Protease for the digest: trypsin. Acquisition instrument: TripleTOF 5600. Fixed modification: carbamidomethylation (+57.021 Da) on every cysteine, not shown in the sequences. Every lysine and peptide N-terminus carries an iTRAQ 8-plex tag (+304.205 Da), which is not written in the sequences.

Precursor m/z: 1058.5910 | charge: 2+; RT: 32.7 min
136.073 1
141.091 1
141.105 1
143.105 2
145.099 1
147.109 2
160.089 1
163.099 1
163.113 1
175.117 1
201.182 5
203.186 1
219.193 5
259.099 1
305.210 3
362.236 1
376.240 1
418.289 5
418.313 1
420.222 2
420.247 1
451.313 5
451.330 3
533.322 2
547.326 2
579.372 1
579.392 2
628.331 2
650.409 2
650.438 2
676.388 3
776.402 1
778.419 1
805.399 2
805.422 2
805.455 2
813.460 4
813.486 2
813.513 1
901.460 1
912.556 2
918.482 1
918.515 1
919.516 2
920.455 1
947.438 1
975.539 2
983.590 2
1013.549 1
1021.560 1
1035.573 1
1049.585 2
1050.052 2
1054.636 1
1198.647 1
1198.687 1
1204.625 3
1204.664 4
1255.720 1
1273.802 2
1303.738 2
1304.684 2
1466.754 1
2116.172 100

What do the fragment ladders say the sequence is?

The precursor ion at m/z 1058.5910 carries charge 2+, so its neutral mass is 2115.167 Da.

We read the y series from the C-terminus, starting from water plus a proton (19.018):
y1 451.313: +432.295 = K(+304.21)
y ion 579.372: +128.059 = maybe Q, or A + G; order not shown
y ion 650.409: +71.037 = A
y ion 813.486: +163.077 = Y
y ion 912.556: +99.070 = V
y ion 983.590: +71.034 = A
y ion 1054.636: +71.046 = A
y ion 1198.687: +144.051 = maybe G + S; order not shown
Delta mass, final y ion to intact peptide (MH+): 917.49 = residues left unassigned

Stepping through the b ions from the N-terminus, beginning from a proton (1.007):
b1 418.289: +417.282 = L/I with the terminal +304.21
b3 676.388: +258.099 = maybe E + E
b4 805.422: +129.034 = E
b5 918.515: +113.093 = L/I
b6 975.539: +57.024 = G

Joining the ladders at b 975.539 and y 1054.636: 87.01 = S

From these steps alone: L[258.099]ELGSAAVYA[128.059]K. Any L could be I.

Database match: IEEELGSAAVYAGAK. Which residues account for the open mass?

258.099 Da is EE, whose residues add up to 258.085.
128.059 Da is GA, whose residues add up to 128.059.
Total: 2115.167 Da calculated, 2115.167 Da from the precursor.

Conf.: secure
Assignments: 136.073 [immonium Y], 418.289 [b1], 451.313 [y1], 579.372 [y3], 650.409 [y4], 676.388 [b3], 805.422 [b4], 813.486 [y5], 912.556 [y6], 918.515 [b5], 919.516 [b5 isotope], 975.539 [b6], 983.590 [y7], 1049.585 [parent-H2O++], 1054.636 [y8], 1198.687 [y10], 1204.625 [b9], 1303.738 [b10], 1466.754 [b11]